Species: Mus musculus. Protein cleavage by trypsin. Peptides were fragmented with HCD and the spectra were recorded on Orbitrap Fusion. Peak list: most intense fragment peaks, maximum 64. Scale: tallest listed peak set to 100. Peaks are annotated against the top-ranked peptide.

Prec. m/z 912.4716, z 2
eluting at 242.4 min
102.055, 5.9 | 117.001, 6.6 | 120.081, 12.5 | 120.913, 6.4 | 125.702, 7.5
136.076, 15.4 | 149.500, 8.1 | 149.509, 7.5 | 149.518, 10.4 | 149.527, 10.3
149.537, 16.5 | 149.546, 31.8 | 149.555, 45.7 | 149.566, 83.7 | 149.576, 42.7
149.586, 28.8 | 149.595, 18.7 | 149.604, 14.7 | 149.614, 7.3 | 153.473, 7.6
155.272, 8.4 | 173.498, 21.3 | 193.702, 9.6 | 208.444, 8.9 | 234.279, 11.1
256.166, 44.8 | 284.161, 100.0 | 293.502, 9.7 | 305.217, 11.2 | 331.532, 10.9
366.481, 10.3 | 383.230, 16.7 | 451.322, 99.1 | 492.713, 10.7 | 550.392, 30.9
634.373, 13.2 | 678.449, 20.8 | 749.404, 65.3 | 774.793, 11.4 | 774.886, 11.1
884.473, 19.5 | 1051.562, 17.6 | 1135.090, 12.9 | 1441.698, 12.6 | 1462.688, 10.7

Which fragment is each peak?
- 451.32: y1
- 550.39: y2
- 678.45: y3
- 1051.56: y6
- 284.16: b3
- 383.23: b4
- 256.17: a3
- 102.06: imm E
- 120.08: imm F
- 305.22: intact tag

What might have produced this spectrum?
{"(ac)-AGLVDFQDEEQVK(tmtpro)": "99%"}

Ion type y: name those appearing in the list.
y1, y2, y3 and y6.

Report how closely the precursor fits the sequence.
Compared with the calculated m/z (912.4710), the error amounts to +0.7 ppm.

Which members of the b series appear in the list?
b3 and b4.